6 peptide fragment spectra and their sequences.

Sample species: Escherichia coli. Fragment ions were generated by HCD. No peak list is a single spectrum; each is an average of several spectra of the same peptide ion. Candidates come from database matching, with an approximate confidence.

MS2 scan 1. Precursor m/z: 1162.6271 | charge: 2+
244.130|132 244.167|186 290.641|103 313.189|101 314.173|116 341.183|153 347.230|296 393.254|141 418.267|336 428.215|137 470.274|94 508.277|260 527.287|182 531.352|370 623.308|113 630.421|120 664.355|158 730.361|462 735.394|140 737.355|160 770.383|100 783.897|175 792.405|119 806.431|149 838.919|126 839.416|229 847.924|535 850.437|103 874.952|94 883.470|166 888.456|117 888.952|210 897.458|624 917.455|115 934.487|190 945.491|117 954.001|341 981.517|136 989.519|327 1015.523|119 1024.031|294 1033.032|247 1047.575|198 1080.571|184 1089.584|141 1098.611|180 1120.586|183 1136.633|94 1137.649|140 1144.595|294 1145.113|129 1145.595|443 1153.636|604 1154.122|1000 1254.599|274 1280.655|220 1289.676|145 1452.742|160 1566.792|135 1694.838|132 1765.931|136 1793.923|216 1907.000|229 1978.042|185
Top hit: EALRGHAAQLNQYNQVLASLK
Conf.: 98%
Fragment ions: 313.189 int(AQL), 314.173 b3, 347.230 y3, 418.267 y4, 470.274 b4, 531.352 y5, 630.421 y6, 664.355 b6, 735.394 b7, 783.897 b14^2, 806.431 b8, 838.919 b15-H2O^2, 839.416 b15-NH3^2, 847.924 b15^2, 888.456 b16-H2O^2, 888.952 b16-NH3^2, 897.458 b16^2, 917.455 b9-NH3, 934.487 b9, 945.491 b17-NH3^2, 954.001 b17^2, 989.519 b18^2, 1024.031 b19-H2O^2, 1033.032 b19^2, 1047.575 b10, 1080.571 b20-H2O^2, 1089.584 b20^2, 1144.595 b11-NH3, 1153.636 prec-H2O^2, 1154.122 prec-NH3^2, 1289.676 b12, 1452.742 b13, 1566.792 b14, 1694.838 b15, 1765.931 a16, 1793.923 b16, 1907.000 b17, 1978.042 b18

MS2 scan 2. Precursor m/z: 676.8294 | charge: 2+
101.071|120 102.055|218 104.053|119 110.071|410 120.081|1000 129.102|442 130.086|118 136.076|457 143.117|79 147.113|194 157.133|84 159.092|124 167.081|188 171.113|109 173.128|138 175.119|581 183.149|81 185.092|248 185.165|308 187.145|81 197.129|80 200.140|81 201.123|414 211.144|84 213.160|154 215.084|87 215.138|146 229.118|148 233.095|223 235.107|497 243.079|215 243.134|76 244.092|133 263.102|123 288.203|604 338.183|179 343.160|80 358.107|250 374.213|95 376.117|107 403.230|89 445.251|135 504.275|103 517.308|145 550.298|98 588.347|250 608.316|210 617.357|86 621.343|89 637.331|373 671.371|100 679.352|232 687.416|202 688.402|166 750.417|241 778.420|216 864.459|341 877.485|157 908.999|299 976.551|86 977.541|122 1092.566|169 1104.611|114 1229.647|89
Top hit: EMDLNLSFDLR
Conf.: 99%
Fragment ions: 102.055 a1, 104.053 imm(M), 120.081 imm(F), 175.119 y1, 233.095 a2, 243.079 b2-H2O, 288.203 y2, 343.160 int(DLN), 358.107 b3-H2O, 376.117 b3, 403.230 y3, 550.298 y4, 637.331 y5, 750.417 y6, 864.459 y7, 977.541 y8, 1092.566 y9

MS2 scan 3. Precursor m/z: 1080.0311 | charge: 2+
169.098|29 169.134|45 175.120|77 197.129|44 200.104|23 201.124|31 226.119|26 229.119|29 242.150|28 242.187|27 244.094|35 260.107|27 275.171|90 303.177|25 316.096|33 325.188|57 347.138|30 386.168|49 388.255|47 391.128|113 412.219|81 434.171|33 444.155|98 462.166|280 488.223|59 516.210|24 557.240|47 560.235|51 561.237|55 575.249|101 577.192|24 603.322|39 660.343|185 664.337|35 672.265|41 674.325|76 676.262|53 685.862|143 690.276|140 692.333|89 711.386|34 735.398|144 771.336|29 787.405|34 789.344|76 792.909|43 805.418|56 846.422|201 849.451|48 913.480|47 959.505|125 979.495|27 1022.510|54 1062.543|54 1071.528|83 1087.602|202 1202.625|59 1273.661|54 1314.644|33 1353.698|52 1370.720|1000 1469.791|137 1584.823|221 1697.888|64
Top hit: DSMGAIDVPADKLWGAQTQR
Conf.: 99%
Fragment ions: 169.098 int(PA), 169.134 int(VP-CO), 175.120 y1, 197.129 int(VP), 200.104 int(AQ), 201.124 int(ID-CO), 229.119 int(ID), 242.150 int(GAI), 242.187 int(KL), 260.107 int(MGA), 303.177 y2, 316.096 b3-H2O, 347.138 int(SMGA), 391.128 b4, 412.219 int(PADK), 434.171 a5, 444.155 b5-H2O, 462.166 b5, 557.240 b6-H2O, 575.249 b6, 603.322 y5, 660.343 y6, 672.265 b7-H2O, 685.862 y12^2, 690.276 b7, 711.386 int(PADKLW), 735.398 y13^2, 771.336 b8-H2O, 789.344 b8, 792.909 y14^2, 846.422 y7, 849.451 y15^2, 913.480 y17^2, 959.505 y8, 1022.510 y19^2, 1071.528 prec-NH3^2, 1087.602 y9, 1202.625 y10, 1273.661 y11, 1353.698 y12-NH3, 1370.720 y12, 1469.791 y13, 1584.823 y14, 1697.888 y15

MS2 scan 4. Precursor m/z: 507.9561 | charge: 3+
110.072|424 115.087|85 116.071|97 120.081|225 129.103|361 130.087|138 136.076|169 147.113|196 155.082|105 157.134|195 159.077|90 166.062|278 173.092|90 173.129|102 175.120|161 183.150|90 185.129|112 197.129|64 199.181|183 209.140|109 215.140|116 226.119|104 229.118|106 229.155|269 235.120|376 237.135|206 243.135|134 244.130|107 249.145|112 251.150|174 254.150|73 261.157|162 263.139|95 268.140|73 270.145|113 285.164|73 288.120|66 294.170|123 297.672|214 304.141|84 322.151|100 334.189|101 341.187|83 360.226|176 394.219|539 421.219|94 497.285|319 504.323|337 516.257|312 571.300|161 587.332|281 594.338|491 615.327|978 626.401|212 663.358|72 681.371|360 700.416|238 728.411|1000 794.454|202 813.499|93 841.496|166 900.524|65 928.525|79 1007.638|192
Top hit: E[Glu->pyro-Glu]RFTVLISPHVNK
Conf.: 99%
Fragment ions: 110.072 imm(H), 120.081 imm(F), 129.103 y1-H2O, 130.087 y1-NH3, 147.113 y1, 209.140 int(HV-CO), 235.120 int(PH), 237.135 int(HV), 244.130 y2-NH3, 249.145 y4^2, 261.157 y2, 268.140 b2, 297.672 y5^2, 304.141 int(SPH-H2O), 322.151 int(SPH), 334.189 int(PHV), 341.187 y6^2, 360.226 y3, 421.219 int(SPHV), 497.285 y4, 516.257 b4, 587.332 a5, 594.338 y5, 615.327 b5, 663.358 y6-H2O, 681.371 y6, 700.416 a6, 728.411 b6, 794.454 y7, 813.499 a7, 841.496 b7, 900.524 a8, 928.525 b8

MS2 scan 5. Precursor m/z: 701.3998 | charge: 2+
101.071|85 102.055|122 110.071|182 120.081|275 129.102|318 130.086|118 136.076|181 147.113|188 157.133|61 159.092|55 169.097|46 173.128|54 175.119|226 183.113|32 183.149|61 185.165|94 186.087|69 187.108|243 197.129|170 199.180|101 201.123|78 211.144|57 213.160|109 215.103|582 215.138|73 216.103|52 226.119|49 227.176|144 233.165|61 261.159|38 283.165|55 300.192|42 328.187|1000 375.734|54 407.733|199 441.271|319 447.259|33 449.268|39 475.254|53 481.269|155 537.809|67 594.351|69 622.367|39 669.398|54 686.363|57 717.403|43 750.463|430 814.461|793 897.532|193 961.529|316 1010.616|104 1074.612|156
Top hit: DVILFPAM[Oxidation]RPVK
Conf.: 99%
Fragment ions: 120.081 imm(F), 129.102 y1-H2O, 130.086 y1-NH3, 147.113 y1, 169.097 int(PA), 185.165 int(VI-CO), 187.108 a2, 197.129 int(PV), 199.180 int(IL-CO), 213.160 int(VI), 215.103 b2, 216.103 b2 iso1, 227.176 int(IL), 233.165 int(LF-CO), 261.159 int(LF), 300.192 a3, 328.187 b3, 375.734 y7-CH4SO^2, 407.733 y7^2, 441.271 b4, 449.268 y8-CH4SO^2, 481.269 y8^2, 537.809 y9^2, 594.351 y10^2, 669.398 prec-CH4SO^2, 717.403 y6, 750.463 y7-CH4SO, 814.461 y7, 897.532 y8-CH4SO, 961.529 y8, 1010.616 y9-CH4SO, 1074.612 y9

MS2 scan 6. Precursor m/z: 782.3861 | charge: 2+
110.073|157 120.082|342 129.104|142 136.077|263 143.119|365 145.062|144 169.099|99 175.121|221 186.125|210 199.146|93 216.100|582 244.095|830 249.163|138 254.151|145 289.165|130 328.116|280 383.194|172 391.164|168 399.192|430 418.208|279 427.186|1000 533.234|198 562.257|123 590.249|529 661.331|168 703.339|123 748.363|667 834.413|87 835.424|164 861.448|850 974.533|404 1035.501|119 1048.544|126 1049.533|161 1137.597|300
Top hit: E[Glu->pyro-Glu]SEVYILSKDEGGR
Conf.: 99%
Fragment ions: 136.077 imm(Y), 175.121 y1, 244.095 int(EGG), 289.165 y3, 328.116 b3, 399.192 a4, 418.208 y4, 427.186 b4, 533.234 y5, 562.257 a5, 590.249 b5, 661.331 y6, 703.339 b6, 748.363 y7, 861.448 y8, 974.533 y9, 1137.597 y10